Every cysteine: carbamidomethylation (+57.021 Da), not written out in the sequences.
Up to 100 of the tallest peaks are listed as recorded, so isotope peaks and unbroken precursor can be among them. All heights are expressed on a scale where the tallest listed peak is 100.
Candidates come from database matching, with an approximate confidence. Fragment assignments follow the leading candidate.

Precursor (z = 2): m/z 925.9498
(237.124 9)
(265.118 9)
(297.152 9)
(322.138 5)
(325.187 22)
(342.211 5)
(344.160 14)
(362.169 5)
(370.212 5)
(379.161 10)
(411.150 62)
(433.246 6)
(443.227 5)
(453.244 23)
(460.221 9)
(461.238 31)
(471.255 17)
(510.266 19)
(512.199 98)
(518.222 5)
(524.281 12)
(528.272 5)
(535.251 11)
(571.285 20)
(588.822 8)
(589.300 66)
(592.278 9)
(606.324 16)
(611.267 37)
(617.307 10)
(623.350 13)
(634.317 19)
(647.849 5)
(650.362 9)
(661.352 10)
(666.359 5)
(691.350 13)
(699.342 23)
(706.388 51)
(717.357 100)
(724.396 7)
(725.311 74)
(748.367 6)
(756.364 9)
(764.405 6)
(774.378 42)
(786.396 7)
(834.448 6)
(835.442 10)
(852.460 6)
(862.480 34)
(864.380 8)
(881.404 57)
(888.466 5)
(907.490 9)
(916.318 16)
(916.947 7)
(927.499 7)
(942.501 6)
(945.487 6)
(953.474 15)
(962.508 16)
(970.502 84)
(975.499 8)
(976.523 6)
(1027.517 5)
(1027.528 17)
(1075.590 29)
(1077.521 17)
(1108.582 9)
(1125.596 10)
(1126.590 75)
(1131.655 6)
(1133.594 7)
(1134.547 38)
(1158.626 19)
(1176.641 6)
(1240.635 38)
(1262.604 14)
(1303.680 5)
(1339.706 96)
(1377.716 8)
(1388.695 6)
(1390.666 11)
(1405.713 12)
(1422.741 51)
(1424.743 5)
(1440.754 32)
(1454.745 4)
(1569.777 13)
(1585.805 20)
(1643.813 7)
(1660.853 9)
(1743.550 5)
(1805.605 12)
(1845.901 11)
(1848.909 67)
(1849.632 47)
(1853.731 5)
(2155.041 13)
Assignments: 237.124 = a2; 265.118 = b2; 322.138 = internal TYG; 325.187 = internal PVQ; 344.160 = b3-H2O; 362.169 = b3; 370.212 = internal VGVN; 379.161 = internal TYGG; 411.150 = y4; 433.246 = a4; 443.227 = b4-H2O; 453.244 = internal PVQQ; 461.238 = b4; 510.266 = internal PVQQG; 512.199 = y5; 571.285 = b5-H2O; 589.300 = b5; 611.267 = y6; 699.342 = b6-H2O; 717.357 = b6; 725.311 = y7; 756.364 = b7-H2O; 774.378 = b7; 864.380 = y9-NH3; 881.404 = y9; 916.947 = precursor-H2O++; 942.501 = a9; 953.474 = b9-NH3; 970.502 = b9; 1027.517 = b10; 1077.521 = y11; 1108.582 = b11-H2O; 1126.590 = b11; 1134.547 = y12; 1240.635 = b12; 1262.604 = y13; 1339.706 = b13; 1390.666 = y14; 1422.741 = b14-H2O; 1440.754 = b14; 1569.777 = y16-NH3; 1585.805 = b15-H2O; 1643.813 = b16-NH3; 1660.853 = b16
Best candidate: YTPVQQGPVGVNVTYGGD (very high, 99%)
Modifications: none; Formula: C82H123N21O28; Monoisotopic mass: 1849.8846 Da; Matched intensity: 65%; Bonds covered: 13 of 17; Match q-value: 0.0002; Source protein: Filamin-A (FLNA, P21333); Protein's organism: Homo sapiens; Precursor neutral mass: 1849.885 Da; Peptide ends: one end was not made by the enzyme

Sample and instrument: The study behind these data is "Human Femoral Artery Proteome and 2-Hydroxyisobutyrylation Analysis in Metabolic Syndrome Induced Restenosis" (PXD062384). Organism: Homo sapiens. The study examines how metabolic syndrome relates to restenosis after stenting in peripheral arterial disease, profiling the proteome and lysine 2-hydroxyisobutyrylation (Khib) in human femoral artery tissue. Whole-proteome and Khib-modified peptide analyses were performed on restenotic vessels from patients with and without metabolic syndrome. Peptides were produced with trypsin as the protease. Instrument = timsTOF Pro. Fragment m/z values are singly charged equivalents where a charge could be assigned, and as recorded otherwise.